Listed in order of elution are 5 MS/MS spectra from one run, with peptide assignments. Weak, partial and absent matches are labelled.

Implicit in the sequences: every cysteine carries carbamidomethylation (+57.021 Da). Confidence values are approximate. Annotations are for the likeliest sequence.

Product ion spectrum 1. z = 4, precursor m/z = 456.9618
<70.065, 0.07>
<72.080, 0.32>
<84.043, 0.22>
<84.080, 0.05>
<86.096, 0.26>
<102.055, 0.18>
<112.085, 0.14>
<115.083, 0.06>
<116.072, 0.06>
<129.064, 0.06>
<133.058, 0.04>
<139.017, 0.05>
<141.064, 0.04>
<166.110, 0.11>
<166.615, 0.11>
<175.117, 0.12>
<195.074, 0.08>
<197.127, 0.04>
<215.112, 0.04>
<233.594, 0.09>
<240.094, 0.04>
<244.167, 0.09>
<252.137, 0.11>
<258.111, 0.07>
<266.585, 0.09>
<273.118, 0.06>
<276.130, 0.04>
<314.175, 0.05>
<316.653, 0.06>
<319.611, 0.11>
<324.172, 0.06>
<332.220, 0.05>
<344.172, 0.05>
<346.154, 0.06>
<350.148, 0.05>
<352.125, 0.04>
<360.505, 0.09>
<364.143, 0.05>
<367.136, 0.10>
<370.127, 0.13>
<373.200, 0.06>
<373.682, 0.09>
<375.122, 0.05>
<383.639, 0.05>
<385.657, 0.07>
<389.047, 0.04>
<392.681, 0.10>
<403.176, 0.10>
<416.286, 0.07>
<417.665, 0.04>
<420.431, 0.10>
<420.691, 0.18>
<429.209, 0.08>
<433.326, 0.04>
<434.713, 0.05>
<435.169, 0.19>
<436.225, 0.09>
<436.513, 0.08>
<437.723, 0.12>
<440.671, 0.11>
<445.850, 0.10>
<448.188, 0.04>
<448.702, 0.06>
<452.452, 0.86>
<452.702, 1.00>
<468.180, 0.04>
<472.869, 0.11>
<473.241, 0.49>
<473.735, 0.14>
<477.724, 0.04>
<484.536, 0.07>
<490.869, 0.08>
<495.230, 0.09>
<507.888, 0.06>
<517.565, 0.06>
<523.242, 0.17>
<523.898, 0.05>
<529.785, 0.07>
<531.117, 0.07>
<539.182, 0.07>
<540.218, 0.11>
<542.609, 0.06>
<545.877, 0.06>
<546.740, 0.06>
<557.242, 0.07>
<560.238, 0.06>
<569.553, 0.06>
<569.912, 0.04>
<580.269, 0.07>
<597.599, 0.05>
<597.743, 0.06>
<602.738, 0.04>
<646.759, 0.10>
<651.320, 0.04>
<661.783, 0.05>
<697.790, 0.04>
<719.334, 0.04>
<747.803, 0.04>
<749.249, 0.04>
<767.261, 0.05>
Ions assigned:
p-NH3++++ 452.702
p-H2O++++ 452.452
y(8)++ 473.241
imm(V) 72.080
imm(L/I) 86.096
a(1) 102.055
y(13)+++ 523.242
y(7)++ 437.723
y(1) 175.117
y(4)++ 252.137
y(13)++++ 392.681
y(7)-NH3++ 429.209
y(9)++ 529.785
b(2) 258.111
y(6)++ 373.200
y(5)++ 316.653
b(6) 767.261
y(11)++ 651.320
b(6)-H2O 749.249
y(3)-NH3++ 215.112
b(2)-H2O 240.094
Top hit: EQVENELAELEGDRR with a potassium ion in place of a proton (+37.956 Da) (unlocalised) (fairly confident)
Protein: A-type ATP synthase subunit E (atpE, I3R1C8)

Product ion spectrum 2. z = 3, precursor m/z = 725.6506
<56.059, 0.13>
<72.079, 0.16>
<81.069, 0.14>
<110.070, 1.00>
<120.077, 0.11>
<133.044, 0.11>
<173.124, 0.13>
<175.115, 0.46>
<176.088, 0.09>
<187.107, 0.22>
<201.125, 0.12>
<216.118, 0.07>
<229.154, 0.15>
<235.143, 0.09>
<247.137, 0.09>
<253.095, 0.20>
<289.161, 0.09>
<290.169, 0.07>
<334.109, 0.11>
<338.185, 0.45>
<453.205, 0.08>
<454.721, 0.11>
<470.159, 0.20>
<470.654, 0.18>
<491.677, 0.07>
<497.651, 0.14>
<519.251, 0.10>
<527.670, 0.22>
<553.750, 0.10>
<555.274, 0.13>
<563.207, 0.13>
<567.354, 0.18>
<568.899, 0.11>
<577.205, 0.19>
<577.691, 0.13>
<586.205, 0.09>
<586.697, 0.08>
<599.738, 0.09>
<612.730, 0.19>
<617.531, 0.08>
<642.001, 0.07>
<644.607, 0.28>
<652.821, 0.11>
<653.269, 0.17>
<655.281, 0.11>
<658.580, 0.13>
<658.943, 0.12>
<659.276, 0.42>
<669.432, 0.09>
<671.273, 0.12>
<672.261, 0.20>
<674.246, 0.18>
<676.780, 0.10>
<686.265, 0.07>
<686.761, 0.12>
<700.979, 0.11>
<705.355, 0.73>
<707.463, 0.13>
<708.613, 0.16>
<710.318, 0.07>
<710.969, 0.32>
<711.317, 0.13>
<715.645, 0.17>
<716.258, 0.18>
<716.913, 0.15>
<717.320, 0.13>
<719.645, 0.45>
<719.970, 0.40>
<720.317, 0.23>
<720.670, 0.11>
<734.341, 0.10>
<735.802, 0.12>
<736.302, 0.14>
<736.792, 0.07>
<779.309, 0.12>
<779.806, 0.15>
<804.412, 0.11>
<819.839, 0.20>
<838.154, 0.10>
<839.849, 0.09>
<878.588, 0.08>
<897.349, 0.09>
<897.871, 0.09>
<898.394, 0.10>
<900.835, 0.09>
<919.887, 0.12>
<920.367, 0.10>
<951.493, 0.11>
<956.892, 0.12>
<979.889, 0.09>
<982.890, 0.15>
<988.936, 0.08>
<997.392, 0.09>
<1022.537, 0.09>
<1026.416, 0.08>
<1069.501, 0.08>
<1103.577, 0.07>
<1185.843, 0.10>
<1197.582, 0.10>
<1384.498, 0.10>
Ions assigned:
imm(H) 110.070
y(6) 705.355
p-H2O+++ 719.645
b(3) 338.185
p-NH3+++ 719.970
b(9)++ 527.670
b(8)++ 470.159
b(15)-H2O++ 819.839
b(11)++ 612.730
b(10)++ 577.205
imm(V) 72.079
b(14)++ M+1 779.806
b(13)++ M+1 736.302
b(6)-H2O 711.317
y(17)+++ 658.943
b(13)++ 735.802
b(2) 201.125
b(14)++ 779.309
y(8) 951.493
y(7) 804.412
y(4) 519.251
y(9) 1022.537
b(4) 453.205
y(10)-H2O 1103.577
b(12)++ 686.265
Top hit: SLHDEFGDDVAFVSVTNER and a calcium ion in place of two protons (+37.947 Da), position not fixed by the fragments (fairly confident)
Protein: Thioredoxin (trxA, I3R404)

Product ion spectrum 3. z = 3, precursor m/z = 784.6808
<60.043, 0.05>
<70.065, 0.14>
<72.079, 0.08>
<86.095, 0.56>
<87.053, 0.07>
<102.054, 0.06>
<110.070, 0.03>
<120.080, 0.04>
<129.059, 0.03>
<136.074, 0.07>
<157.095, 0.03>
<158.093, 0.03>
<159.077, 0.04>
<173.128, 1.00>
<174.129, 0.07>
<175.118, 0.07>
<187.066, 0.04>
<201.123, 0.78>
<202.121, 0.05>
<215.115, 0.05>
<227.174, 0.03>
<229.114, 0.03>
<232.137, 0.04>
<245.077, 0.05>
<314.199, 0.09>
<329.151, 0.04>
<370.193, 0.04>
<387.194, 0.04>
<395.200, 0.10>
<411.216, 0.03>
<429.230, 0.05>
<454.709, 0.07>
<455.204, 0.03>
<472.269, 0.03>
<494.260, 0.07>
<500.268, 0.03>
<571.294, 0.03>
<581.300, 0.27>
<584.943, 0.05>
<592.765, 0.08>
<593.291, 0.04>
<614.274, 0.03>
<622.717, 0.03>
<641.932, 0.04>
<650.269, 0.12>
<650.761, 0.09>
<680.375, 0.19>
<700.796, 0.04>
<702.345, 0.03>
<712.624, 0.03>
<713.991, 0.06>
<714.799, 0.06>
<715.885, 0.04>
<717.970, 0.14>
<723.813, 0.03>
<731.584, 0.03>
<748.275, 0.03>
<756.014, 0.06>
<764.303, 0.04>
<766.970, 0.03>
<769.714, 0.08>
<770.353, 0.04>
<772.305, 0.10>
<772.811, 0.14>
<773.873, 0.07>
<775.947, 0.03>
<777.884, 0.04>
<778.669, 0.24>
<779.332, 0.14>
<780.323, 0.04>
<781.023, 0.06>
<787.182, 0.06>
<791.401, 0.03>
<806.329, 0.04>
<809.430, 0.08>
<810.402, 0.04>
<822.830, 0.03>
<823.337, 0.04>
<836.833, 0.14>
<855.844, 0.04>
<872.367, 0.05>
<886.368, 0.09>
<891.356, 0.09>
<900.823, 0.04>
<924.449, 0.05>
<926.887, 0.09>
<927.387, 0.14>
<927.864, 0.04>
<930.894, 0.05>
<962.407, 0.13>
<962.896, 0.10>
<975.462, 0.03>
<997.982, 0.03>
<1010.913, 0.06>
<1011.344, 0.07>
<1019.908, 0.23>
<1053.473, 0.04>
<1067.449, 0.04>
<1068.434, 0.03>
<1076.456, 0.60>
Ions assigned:
a(2) 173.128
b(2) 201.123
y(19)++ 1076.456
imm(L/I) 86.095
y(5) 581.300
p-H2O+++ 778.669
y(18)++ 1019.908
y(6) 680.375
y(16)++ M+1 927.387
y(19)+++ 717.970
y(17)++ 962.407
y(3) 395.200
y(16)++ 926.887
y(15)++ 891.356
y(7) 809.430
imm(V) 72.079
a(2) M+1 174.129
imm(Y) 136.074
y(1) 175.118
y(4) 494.260
y(18)-H2O++ 1010.913
imm(E) 102.054
y(2)-NH3 215.115
y(8) 924.449
imm(S) 60.043
b(4) 429.230
int ED 245.077
y(14)++ 855.844
imm(F) 120.080
y(9) 1053.473
y(19)-H2O++ 1067.449
y(2) 232.137
y(13)++ 806.329
b(4)-H2O 411.216
y(7)-H2O 791.401
b(6) 571.294
y(1)-NH3 158.093
b(5) 500.268
int LL 227.174
Top hit: SLLDAAAVEFEDEDEVSVYGR, carrying a potassium ion in place of a proton (+37.956 Da) at an undetermined site (fairly confident)
Protein: A-type ATP synthase subunit E (atpE, I3R1C8)

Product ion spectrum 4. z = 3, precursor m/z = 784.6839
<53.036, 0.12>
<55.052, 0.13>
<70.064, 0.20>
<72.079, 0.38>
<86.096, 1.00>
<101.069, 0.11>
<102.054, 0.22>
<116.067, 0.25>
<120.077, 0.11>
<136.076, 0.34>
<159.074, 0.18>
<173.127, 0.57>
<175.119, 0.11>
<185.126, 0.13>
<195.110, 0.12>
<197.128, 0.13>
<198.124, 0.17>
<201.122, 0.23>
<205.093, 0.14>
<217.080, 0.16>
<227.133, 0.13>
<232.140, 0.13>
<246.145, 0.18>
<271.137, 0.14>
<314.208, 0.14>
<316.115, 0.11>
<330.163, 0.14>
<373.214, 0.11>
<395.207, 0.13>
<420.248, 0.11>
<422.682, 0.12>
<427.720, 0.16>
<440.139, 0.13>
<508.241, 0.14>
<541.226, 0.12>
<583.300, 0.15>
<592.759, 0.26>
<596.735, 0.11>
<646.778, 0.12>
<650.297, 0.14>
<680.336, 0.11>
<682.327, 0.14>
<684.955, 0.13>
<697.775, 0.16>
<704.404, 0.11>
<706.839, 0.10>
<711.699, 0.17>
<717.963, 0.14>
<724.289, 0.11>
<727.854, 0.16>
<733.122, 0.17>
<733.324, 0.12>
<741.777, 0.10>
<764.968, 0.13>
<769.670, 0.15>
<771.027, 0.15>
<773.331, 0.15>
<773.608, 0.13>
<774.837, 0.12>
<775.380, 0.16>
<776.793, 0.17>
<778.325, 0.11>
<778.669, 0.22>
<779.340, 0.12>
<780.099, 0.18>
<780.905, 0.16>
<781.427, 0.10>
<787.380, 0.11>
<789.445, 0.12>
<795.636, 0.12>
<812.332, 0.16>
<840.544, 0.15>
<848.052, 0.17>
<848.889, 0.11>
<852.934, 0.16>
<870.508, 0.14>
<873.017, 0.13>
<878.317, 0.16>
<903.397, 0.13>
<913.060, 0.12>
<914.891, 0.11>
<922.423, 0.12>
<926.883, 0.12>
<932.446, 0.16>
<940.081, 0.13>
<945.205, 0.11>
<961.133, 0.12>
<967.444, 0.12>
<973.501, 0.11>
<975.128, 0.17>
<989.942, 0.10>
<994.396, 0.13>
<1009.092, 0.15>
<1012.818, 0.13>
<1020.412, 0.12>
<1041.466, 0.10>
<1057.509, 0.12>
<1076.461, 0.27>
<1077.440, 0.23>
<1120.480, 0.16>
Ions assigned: nothing assigned
Top hit: no reliable match

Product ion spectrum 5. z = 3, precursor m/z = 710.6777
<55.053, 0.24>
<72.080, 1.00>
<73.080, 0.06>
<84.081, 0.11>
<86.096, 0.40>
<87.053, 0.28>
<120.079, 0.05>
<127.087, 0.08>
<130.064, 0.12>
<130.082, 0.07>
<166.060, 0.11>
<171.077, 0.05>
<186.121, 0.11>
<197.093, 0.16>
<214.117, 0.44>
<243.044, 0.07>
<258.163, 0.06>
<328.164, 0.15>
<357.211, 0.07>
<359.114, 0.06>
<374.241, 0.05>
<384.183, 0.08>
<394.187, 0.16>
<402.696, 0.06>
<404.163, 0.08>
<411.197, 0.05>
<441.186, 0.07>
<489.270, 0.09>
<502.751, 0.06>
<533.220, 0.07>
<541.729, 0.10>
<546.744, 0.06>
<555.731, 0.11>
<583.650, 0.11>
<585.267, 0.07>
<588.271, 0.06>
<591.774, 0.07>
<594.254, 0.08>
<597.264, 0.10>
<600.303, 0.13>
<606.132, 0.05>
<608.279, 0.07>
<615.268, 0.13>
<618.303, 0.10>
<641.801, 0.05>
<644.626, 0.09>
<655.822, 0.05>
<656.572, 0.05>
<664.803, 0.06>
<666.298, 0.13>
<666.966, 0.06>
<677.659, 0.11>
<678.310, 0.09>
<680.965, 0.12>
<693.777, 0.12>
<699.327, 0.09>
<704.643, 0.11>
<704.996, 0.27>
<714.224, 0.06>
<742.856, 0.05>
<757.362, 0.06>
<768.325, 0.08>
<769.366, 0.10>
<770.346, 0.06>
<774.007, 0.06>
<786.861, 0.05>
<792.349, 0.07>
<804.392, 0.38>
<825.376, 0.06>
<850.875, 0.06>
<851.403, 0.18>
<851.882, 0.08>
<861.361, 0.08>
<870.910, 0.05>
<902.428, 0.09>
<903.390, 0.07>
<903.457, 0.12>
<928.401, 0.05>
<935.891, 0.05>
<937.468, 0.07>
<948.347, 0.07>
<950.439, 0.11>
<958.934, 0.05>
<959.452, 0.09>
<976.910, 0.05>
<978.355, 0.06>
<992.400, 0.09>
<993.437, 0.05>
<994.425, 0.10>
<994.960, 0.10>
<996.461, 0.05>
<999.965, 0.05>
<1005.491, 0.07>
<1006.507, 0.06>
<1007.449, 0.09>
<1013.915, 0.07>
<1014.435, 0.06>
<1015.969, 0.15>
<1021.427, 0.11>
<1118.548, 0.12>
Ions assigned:
imm(V) 72.080
b(2) 214.117
imm(L/I) 86.096
y(6) 804.392
p-NH3+++ 704.996
y(14)++ 851.403
b(2)-NH3 197.093
y(6)-NH3++ 394.187
y(17)++ 1015.969
b(3) 328.164
y(5)-H2O 600.303
y(7) 903.457
y(9) 1118.548
imm(K-NH3) 84.081
y(16)-NH3++ 950.439
a(2) 186.121
y(5) 618.303
y(13)-NH3++ 769.366
y(17)-NH3++ 1007.449
y(4) 489.270
y(3)-NH3 357.211
y(8)++ 502.751
y(6)++ 402.696
imm(F) 120.079
y(3) 374.241
b(4)-H2O 411.197
Top hit: VNNTFDSVLNTVWEDNLK with a sodium ion in place of a proton (+21.982 Da); the site is not settled (fairly confident)
Protein: A-type ATP synthase subunit E (atpE, I3R1C8)

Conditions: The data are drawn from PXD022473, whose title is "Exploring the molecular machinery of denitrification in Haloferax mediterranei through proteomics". The biological material was derived from Haloferax mediterranei ATCC 33500. Sample details: strain: R-4 (ATCC 33500); material: membrane fraction (detergent micelles); genotype: wild type; treatment: anaerobic with 50 mM nitrate (denitrifying); time: 6 days anaerobic incubation; medium: 20% salt water with 0.5% yeast extract; extract: Triton X-100 solubilised membrane proteins; method: reversed-phase peptide LC, positive ESI QTOF, Auto MS/MS. The protease used was trypsin. Method used for fragmentation: CID.